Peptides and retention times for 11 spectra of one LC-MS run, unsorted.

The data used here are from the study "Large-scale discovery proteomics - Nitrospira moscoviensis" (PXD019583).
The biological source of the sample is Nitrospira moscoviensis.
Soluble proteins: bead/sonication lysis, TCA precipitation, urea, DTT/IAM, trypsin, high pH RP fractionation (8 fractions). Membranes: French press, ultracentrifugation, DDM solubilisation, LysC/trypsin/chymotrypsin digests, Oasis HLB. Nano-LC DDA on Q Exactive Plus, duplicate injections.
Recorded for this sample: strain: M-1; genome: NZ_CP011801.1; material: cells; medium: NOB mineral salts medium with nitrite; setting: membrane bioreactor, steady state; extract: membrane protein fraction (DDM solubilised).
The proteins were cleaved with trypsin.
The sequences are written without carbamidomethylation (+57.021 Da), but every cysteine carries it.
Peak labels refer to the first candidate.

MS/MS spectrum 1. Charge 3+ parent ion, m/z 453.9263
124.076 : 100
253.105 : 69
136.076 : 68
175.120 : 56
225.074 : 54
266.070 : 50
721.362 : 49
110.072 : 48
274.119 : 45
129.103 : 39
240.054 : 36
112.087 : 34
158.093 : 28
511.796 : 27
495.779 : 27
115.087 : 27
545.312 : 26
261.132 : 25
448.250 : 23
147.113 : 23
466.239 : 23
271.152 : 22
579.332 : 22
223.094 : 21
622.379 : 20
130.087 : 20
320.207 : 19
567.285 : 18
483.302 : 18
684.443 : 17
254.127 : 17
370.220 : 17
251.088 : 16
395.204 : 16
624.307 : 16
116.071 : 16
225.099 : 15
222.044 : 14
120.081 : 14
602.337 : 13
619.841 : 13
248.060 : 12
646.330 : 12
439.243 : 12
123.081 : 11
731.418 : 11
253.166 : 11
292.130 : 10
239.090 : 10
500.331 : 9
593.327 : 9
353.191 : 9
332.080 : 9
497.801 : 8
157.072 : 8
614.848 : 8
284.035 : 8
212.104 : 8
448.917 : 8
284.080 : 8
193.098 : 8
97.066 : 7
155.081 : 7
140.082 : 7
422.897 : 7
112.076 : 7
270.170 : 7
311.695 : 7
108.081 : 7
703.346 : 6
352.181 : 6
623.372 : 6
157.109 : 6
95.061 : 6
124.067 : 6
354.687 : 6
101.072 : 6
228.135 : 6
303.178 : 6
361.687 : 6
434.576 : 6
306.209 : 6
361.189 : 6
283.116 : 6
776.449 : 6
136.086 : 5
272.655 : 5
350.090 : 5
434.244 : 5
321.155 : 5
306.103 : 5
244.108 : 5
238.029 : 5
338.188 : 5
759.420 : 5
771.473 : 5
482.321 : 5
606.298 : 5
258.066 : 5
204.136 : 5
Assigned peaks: 175.120 = y_1, 338.188 = y_2, 395.204 = y_3, 466.239 = y_4, 567.285 = y_5, 624.307 = y_6, 721.362 = y_7, 361.189 = y_7^2, 439.243 = y_8^2, 495.779 = y_9^2, 545.312 = y_10^2, 623.372 = y_11^2, 271.152 = b_2, 370.220 = b_3, 483.302 = b_4, 320.207 = b_5^2, 511.796 = b_10^2, 593.327 = b_11^2, 157.109 = y_1-H2O, 158.093 = y_1-NH3, 321.155 = y_2-NH3, 606.298 = y_6-H2O, 703.346 = y_7-H2O, 352.181 = y_7-H2O^2, 614.848 = y_11-NH3^2, 254.127 = b_2-NH3, 353.191 = b_3-NH3, 622.379 = b_5-NH3, 311.695 = b_5-NH3^2, 776.449 = b_7-NH3, 448.250 = precursor-NH3^3, 292.130 = internal AGY, 112.087 = imm. R-NH3, 136.076 = imm. Y
Suggested sequence: NRVIRPGTAGYR
How sure: secure
Retention time: 9.4 min

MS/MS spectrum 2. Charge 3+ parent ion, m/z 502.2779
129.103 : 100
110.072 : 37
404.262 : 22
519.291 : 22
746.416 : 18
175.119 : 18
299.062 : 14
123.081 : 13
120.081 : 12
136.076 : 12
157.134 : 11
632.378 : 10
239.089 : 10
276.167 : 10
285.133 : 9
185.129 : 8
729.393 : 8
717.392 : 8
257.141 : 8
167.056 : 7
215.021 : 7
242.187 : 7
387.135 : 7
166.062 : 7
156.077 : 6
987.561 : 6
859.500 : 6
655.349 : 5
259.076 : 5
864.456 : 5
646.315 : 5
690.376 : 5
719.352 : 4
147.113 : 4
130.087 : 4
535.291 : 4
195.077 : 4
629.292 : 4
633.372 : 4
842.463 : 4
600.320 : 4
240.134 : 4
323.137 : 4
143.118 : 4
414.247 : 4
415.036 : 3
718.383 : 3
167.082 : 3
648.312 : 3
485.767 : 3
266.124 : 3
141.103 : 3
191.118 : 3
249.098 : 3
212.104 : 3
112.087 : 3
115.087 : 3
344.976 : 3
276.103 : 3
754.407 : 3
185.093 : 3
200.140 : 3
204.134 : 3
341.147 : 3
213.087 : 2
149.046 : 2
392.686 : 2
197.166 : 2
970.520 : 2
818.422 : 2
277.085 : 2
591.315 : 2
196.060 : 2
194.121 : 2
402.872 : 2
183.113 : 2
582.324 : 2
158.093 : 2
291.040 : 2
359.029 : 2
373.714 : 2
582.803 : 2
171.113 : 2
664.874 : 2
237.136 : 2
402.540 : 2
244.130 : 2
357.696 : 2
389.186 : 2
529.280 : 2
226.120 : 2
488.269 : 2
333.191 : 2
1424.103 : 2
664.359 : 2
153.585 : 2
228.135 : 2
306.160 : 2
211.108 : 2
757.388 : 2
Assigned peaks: 175.119 = y_1, 276.167 = y_2, 404.262 = y_3, 519.291 = y_4, 632.378 = y_5, 746.416 = y_6, 373.714 = y_6^2, 859.500 = y_7, 987.561 = y_8, 242.187 = b_2, 158.093 = y_1-NH3, 194.121 = y_3-NH3^2, 729.393 = y_6-NH3, 485.767 = y_8-NH3^2, 582.324 = b_5-CH4SO, 629.292 = b_5-NH3, 389.186 = internal M(+15.99)QL, 112.087 = imm. R-NH3
Suggested sequence: LKEM(+15.99)QLNLDKTR
How sure: secure
Likely also present: ALVAM(+15.99)SPAAR/2 at m/z 501.77, with 185.129 = b_2, 414.247 = y_4, 648.312 = y_6, 719.352 = y_7, 757.388 = b_8, 818.422 = y_8
Retention time: 11.1 min

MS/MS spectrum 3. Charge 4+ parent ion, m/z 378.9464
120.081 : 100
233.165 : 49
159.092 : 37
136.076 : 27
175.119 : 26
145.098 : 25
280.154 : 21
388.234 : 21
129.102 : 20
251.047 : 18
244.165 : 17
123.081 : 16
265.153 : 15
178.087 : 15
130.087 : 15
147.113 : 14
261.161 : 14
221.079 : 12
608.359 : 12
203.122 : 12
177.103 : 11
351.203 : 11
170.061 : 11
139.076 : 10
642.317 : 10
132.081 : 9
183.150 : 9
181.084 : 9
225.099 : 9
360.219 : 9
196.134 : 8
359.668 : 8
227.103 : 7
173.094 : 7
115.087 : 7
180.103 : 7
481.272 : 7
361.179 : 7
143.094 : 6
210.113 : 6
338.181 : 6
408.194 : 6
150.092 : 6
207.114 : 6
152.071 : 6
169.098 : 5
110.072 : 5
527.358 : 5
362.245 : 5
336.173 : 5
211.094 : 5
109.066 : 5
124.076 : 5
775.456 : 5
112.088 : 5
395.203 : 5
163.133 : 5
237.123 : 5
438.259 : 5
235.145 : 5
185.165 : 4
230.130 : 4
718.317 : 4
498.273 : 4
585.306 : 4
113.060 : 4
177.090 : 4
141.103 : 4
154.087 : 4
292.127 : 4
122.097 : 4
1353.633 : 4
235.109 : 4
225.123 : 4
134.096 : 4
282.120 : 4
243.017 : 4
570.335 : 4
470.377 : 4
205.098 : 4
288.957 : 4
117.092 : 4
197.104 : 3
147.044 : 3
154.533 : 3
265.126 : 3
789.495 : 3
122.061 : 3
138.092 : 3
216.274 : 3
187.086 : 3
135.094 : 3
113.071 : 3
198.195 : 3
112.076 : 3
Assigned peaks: 147.113 = y_1, 351.203 = y_3, 498.273 = y_4, 585.306 = y_5, 225.099 = b_2, 282.120 = b_3, 395.203 = b_4, 359.668 = b_7^2, 408.194 = b_8^2, 129.102 = y_1-H2O, 130.087 = y_1-NH3, 197.104 = a_2, 110.072 = imm. H, 120.081 = imm. F
Suggested sequence: SHGIHGEPISFGFK
How sure: secure
Retention time: 19.3 min

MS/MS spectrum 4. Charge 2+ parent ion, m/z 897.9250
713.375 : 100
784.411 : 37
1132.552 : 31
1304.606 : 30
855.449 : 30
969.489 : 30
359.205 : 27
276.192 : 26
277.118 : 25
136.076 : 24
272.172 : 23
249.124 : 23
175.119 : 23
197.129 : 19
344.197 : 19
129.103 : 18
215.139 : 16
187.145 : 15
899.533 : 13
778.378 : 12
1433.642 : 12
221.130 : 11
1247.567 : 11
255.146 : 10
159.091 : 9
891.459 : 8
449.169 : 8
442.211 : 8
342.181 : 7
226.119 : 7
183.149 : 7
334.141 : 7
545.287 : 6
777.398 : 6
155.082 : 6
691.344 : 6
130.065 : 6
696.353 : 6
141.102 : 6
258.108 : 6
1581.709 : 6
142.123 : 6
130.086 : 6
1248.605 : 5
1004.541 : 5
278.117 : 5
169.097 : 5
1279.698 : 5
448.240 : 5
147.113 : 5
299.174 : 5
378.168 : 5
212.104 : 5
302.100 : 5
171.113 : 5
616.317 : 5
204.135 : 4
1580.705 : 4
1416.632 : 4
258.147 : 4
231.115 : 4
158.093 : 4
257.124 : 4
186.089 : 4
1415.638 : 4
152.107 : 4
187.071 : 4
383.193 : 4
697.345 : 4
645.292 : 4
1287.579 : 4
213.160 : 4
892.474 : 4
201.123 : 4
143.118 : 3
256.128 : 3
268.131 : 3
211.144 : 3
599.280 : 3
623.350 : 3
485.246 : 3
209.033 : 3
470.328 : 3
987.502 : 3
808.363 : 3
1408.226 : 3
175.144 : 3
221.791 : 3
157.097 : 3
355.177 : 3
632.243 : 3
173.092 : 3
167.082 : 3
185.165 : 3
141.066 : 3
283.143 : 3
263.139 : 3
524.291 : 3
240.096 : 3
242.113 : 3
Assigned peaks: 175.119 = y_1, 272.172 = y_2, 359.205 = y_3, 545.287 = y_4, 616.317 = y_5, 713.375 = y_6, 784.411 = y_7, 855.449 = y_8, 969.489 = y_9, 485.246 = y_9^2, 1132.552 = y_10, 1247.567 = y_11, 1304.606 = y_12, 1433.642 = y_13, 1580.705 = y_14, 215.139 = b_2, 158.093 = y_1-NH3, 255.146 = y_2-NH3, 342.181 = y_3-NH3, 696.353 = y_6-NH3, 1287.579 = y_12-NH3, 1415.638 = y_13-H2O, 1416.632 = y_13-NH3, 197.129 = b_2-H2O, 344.197 = b_3-H2O, 645.292 = b_6-H2O, 808.363 = b_7-H2O, 187.145 = a_2, 141.102 = internal AP-CO, 169.097 = internal AP, 186.089 = internal NA, 187.071 = internal EG, 221.130 = internal TF-CO, 231.115 = internal TF-H2O, 249.124 = internal TF, 257.124 = internal NAA, 277.118 = internal FE, 302.100 = internal EGD, 334.141 = internal FEG, 355.177 = internal PAW, 378.168 = internal TFE, 442.211 = internal PAWS, 449.169 = internal FEGD, 136.076 = imm. Y, 159.091 = imm. W, 1581.709 = y_14 13C
Suggested sequence: LTFEGDYNAAPAWSPR
How sure: secure
Retention time: 29.7 min

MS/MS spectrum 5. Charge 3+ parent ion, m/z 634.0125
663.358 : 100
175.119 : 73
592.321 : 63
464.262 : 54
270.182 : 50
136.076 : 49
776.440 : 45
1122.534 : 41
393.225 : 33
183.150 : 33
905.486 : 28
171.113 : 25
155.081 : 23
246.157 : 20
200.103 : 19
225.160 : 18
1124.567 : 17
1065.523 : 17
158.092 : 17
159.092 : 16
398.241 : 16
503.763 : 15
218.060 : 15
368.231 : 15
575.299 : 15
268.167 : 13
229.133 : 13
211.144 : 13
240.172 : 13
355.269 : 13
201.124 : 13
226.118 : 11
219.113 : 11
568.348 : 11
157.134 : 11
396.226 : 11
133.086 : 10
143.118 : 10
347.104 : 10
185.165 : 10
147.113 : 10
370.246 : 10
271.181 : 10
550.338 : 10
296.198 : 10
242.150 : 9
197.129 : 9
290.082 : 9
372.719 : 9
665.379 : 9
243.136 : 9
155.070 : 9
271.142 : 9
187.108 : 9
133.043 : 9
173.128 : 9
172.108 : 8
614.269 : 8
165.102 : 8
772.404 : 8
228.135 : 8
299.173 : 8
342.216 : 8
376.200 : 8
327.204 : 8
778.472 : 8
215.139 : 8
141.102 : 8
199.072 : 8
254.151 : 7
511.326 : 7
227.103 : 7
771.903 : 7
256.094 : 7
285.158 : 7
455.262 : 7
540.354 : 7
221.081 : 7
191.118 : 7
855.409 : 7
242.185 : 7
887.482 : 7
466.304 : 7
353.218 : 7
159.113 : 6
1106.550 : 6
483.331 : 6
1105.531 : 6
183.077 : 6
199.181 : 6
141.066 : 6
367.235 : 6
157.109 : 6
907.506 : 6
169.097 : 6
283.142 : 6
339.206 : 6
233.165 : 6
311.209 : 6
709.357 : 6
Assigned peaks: 175.119 = y_1, 246.157 = y_2, 393.225 = y_3, 464.262 = y_4, 592.321 = y_5, 663.358 = y_6, 776.440 = y_7, 905.486 = y_8, 1065.523 = y_9, 1122.534 = y_10, 171.113 = b_2, 270.182 = b_3, 511.326 = b_6, 568.348 = b_7, 1124.567 = b_12, 157.109 = y_1-H2O, 158.092 = y_1-NH3, 229.133 = y_2-NH3, 376.200 = y_3-NH3, 575.299 = y_5-NH3, 887.482 = y_8-H2O, 550.338 = b_7-H2O, 143.118 = a_2, 242.185 = a_3, 483.331 = a_6, 540.354 = a_7, 155.081 = internal GP, 172.108 = internal AQ-CO, 183.150 = internal PI-CO, 191.118 = internal AF-CO, 200.103 = internal AQ, 211.144 = internal PI, 215.139 = internal EL-CO, 218.060 = internal GC, 219.113 = internal AF, 226.118 = internal AGP, 242.150 = internal IGA, 243.136 = internal EL, 268.167 = internal GPI, 271.142 = internal AQA, 283.142 = internal GAGP, 290.082 = internal CE, 299.173 = internal IGAG, 327.204 = internal GVIG, 339.206 = internal AGPI, 347.104 = internal GCE, 133.043 = imm. C(cam)
Suggested sequence: LGVIGAGPIGCELAQAFAR
How sure: secure
Retention time: 38.3 min

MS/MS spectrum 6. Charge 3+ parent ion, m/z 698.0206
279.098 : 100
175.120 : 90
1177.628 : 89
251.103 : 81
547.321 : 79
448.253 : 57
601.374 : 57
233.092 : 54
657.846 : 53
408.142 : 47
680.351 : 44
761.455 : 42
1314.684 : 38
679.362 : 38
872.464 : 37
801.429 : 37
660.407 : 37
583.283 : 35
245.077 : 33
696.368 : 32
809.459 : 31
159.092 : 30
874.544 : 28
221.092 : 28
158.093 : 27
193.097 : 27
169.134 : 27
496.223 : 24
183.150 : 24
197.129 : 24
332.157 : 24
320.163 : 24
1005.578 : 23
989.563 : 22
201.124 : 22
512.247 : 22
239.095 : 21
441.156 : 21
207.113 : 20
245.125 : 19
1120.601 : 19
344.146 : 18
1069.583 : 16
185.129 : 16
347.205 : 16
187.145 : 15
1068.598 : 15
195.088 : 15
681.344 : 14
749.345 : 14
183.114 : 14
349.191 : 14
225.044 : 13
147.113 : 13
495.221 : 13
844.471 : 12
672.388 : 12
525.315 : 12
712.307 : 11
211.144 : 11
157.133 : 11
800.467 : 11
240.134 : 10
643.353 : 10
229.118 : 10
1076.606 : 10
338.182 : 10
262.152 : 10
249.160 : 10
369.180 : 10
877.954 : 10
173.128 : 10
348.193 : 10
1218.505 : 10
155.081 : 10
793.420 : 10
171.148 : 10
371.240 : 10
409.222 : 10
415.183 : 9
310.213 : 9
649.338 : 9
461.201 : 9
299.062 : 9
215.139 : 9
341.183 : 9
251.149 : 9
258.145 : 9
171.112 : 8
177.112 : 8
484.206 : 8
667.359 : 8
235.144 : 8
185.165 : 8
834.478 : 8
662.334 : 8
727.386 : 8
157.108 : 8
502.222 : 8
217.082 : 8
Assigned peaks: 175.120 = y_1, 347.205 = y_3, 448.253 = y_4, 547.321 = y_5, 660.407 = y_6, 761.455 = y_7, 874.544 = y_8, 989.563 = y_9, 1120.601 = y_10, 1177.628 = y_11, 1314.684 = y_12, 657.846 = y_12^2, 793.420 = y_15^2, 279.098 = b_2, 408.142 = b_3, 1218.505 = b_11, 157.108 = y_1-H2O, 158.093 = y_1-NH3, 649.338 = y_12-NH3^2, 251.103 = a_2, 240.134 = internal VAS-H2O, 258.145 = internal VAS, 338.182 = internal SIH, 344.146 = internal DEV, 409.222 = internal ASIH, 415.183 = internal DEVA, 441.156 = internal HGMD
Suggested sequence: YDEVASIHGMDITIVTTAR
How sure: secure
Retention time: 30.1 min

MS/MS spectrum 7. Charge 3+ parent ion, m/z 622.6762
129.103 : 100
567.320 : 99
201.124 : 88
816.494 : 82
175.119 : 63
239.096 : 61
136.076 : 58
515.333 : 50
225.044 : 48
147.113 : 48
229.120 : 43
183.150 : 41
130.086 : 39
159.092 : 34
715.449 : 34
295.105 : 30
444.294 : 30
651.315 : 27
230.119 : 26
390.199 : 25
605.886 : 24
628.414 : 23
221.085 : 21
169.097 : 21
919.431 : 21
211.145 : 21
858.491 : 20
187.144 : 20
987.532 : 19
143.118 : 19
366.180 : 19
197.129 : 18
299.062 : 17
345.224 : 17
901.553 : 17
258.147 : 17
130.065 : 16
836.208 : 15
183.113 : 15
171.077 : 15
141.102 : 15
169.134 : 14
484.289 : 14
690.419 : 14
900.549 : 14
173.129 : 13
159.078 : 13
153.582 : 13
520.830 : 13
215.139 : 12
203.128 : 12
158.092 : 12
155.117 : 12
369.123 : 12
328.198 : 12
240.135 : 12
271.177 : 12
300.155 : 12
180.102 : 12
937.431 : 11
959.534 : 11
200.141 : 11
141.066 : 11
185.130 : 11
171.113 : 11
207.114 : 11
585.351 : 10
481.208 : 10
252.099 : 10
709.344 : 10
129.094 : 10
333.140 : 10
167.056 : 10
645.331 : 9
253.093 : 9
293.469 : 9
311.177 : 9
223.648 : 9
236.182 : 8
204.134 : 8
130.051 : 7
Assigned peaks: 175.119 = y_1, 345.224 = y_3, 444.294 = y_4, 515.333 = y_5, 628.414 = y_6, 715.449 = y_7, 816.494 = y_8, 229.120 = b_2, 366.180 = b_3, 481.208 = b_4, 651.315 = b_6, 937.431 = b_9, 158.092 = y_1-NH3, 271.177 = y_2-NH3, 328.198 = y_3-NH3, 919.431 = b_9-H2O, 201.124 = a_2
Suggested sequence: DLHDGIGQTLTSLAVGLR
How sure: secure
Retention time: 36.5 min

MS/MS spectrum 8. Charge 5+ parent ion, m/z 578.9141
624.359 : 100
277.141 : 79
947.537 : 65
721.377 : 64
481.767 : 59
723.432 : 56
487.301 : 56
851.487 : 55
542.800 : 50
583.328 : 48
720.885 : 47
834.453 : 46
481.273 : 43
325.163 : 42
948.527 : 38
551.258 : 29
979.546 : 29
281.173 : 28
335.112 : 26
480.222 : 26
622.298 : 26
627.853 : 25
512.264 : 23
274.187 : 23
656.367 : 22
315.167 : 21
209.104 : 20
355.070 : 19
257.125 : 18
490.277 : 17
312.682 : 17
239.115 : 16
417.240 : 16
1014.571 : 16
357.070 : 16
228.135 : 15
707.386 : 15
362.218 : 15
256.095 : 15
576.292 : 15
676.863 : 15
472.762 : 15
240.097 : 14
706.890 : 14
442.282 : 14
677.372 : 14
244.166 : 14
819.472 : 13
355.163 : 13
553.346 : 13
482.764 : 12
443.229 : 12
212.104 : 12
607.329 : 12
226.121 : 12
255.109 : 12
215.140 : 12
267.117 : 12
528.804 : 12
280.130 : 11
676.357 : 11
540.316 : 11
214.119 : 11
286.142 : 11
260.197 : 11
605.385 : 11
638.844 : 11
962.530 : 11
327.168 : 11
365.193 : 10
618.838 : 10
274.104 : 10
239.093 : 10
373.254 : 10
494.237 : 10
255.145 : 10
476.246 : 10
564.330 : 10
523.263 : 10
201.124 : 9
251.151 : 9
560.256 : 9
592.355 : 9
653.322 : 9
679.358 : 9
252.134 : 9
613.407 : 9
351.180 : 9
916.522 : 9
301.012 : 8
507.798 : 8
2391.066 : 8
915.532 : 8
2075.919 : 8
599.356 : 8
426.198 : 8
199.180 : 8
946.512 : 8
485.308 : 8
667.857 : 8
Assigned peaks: 274.187 = y_2, 373.254 = y_3, 487.301 = y_4, 624.359 = y_5, 312.682 = y_5^2, 723.432 = y_6, 362.218 = y_6^2, 851.487 = y_7, 979.546 = y_8, 490.277 = y_8^2, 583.328 = y_10^2, 676.357 = y_12^2, 214.119 = b_3, 480.222 = b_5, 551.258 = b_6, 622.298 = b_7, 834.453 = b_9, 947.537 = b_10, 542.800 = b_11^2, 627.853 = b_13^2, 656.367 = b_14^2, 720.885 = b_15^2, 607.329 = y_5-NH3, 962.530 = y_8-NH3, 481.767 = y_8-NH3^2, 638.844 = y_11-H2O^2, 523.263 = a_6, 209.104 = internal HA, 228.135 = internal VQ, 251.151 = internal LH, 256.095 = internal GES-H2O, 257.125 = internal QQ, 274.104 = internal GES, 286.142 = internal GVE, 315.167 = internal SVQ, 351.180 = internal VHN, 365.193 = internal QVH, 443.229 = internal SVQQ, 676.863 = y_12^2 13C
Suggested sequence: GGVEHAAVLLHAVGEVGESVQQVHNVVR
How sure: secure
Retention time: 31.3 min

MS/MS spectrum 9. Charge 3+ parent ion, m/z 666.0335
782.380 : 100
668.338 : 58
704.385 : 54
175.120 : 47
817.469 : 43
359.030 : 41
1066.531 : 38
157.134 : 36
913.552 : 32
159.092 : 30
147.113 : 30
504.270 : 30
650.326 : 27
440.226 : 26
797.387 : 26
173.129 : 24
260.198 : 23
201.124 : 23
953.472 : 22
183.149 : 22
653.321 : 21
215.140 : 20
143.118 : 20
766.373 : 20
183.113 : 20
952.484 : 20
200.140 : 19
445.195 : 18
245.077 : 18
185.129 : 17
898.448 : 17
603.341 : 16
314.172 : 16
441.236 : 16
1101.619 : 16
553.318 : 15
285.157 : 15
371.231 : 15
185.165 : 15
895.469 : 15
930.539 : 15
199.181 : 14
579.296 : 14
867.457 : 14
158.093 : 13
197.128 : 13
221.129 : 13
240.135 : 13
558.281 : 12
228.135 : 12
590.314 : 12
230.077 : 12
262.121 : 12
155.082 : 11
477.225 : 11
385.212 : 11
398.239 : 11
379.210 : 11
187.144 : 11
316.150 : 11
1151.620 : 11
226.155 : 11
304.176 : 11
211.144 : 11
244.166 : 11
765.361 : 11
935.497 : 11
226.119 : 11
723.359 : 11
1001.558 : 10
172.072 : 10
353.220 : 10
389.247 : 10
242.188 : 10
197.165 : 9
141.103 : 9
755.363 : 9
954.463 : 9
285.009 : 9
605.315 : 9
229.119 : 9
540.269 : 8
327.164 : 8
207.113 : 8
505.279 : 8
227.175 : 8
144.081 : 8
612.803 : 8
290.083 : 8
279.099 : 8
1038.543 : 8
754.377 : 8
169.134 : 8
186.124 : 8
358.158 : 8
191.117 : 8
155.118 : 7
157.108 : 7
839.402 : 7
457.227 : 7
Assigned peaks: 147.113 = y_1, 260.198 = y_2, 389.247 = y_3, 504.270 = y_4, 603.341 = y_5, 704.385 = y_6, 817.469 = y_7, 930.539 = y_8, 1101.619 = y_10, 440.226 = b_4, 553.318 = b_5, 668.338 = b_6, 782.380 = b_7, 895.469 = b_8, 952.484 = b_9, 1066.531 = b_10, 590.314 = b_11^2, 242.188 = y_2-H2O, 371.231 = y_3-H2O, 650.326 = b_6-H2O, 765.361 = b_7-NH3, 1038.543 = a_10, 285.157 = internal NIG, 316.150 = internal TVD, 398.239 = internal IGNL, 445.195 = internal TVDE, 457.227 = internal VDEI
Suggested sequence: RGPELDNIGNLLTVDEIK
How sure: secure
Retention time: 32.6 min

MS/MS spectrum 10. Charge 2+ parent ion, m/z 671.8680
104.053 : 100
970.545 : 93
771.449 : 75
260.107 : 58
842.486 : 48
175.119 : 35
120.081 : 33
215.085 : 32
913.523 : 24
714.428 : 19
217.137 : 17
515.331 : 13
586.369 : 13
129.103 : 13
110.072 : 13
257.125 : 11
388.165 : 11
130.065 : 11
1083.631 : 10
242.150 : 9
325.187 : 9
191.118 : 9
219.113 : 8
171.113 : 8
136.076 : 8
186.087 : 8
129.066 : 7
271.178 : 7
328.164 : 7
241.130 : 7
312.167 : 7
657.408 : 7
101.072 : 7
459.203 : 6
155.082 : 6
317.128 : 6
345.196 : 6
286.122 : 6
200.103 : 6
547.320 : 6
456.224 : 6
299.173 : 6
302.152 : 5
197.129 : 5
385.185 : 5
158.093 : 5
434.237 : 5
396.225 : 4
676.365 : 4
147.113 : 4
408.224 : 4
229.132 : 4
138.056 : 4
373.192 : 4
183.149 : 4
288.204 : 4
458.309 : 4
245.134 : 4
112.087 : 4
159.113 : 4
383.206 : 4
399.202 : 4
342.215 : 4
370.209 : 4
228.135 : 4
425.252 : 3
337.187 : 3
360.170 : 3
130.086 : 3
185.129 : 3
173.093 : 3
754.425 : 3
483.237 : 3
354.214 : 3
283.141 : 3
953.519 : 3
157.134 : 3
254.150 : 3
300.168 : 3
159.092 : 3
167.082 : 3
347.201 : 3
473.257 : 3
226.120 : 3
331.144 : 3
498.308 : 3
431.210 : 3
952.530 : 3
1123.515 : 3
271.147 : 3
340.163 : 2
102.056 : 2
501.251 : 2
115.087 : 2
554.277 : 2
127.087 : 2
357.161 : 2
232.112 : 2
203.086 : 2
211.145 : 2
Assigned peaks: 175.119 = y_1, 288.204 = y_2, 458.309 = y_4, 515.331 = y_5, 586.369 = y_6, 657.408 = y_7, 714.428 = y_8, 771.449 = y_9, 842.486 = y_10, 913.523 = y_11, 970.545 = y_12, 1083.631 = y_13, 129.066 = b_2, 260.107 = b_3, 373.192 = b_4, 501.251 = b_6, 158.093 = y_1-NH3, 271.178 = y_2-NH3, 498.308 = y_5-NH3, 754.425 = y_9-NH3, 953.519 = y_12-NH3, 483.237 = b_6-H2O, 554.277 = b_7-H2O, 101.072 = a_2, 232.112 = a_3, 345.196 = a_4, 473.257 = a_6, 171.113 = internal IG, 186.087 = internal AGG, 200.103 = internal GAA, 203.086 = internal AM, 217.137 = internal MI-CO, 228.135 = internal GGL, 242.150 = internal IGA, 245.134 = internal MI, 257.125 = internal GAAG, 299.173 = internal AGGL, 302.152 = internal MIG, 104.053 = imm. M, 112.087 = imm. R-NH3
Suggested sequence: GAMIGAAGGAAGGLLR
How sure: secure
Retention time: 24.2 min

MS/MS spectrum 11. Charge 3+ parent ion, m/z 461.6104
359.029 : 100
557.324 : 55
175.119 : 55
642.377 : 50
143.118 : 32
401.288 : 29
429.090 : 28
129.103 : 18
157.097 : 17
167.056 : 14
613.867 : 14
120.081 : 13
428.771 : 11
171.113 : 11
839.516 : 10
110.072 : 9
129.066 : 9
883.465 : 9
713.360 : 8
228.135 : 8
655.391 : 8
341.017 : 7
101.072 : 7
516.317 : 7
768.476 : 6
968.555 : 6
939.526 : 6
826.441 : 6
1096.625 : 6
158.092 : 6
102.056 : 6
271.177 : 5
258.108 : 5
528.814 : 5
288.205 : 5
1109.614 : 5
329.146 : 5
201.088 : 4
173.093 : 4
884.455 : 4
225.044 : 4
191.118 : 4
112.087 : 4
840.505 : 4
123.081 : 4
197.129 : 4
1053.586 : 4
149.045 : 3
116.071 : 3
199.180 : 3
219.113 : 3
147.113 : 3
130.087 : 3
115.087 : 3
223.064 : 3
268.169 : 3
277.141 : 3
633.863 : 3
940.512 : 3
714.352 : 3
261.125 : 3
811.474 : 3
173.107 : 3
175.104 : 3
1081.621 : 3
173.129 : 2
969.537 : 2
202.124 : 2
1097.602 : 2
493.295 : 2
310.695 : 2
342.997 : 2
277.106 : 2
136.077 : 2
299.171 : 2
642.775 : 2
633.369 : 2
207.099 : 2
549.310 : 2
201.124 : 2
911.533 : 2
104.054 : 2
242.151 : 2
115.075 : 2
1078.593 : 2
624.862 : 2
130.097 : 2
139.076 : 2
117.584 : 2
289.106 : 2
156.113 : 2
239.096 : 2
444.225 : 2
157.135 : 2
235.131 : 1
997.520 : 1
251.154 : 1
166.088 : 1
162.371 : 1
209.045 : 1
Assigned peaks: 175.119 = y_1, 288.205 = y_2, 401.288 = y_3, 516.317 = y_4, 428.771 = y_7^2, 493.295 = y_8^2, 528.814 = y_9^2, 557.324 = y_10^2, 613.867 = y_11^2, 642.377 = y_12^2, 157.097 = b_2, 158.092 = y_1-NH3, 271.177 = y_2-NH3, 655.391 = y_5-NH3, 768.476 = y_6-NH3, 839.516 = y_7-NH3, 968.555 = y_8-NH3, 1096.625 = y_10-NH3, 633.369 = y_12-H2O^2, 633.863 = y_12-NH3^2, 1078.593 = b_11-NH3, 129.103 = a_2, 101.072 = internal GA-CO, 129.066 = internal GA, 143.118 = internal GI-CO, 171.113 = internal GI, 173.093 = internal AE-CO, 201.088 = internal AE, 228.135 = internal GIG, 242.151 = internal IGA, 258.108 = internal GAE, 299.171 = internal GIGA, 329.146 = internal GAEA, 102.056 = imm. E, 112.087 = imm. R-NH3
Suggested sequence: VGIGAEAIRDLLR
How sure: secure
Retention time: 30.7 min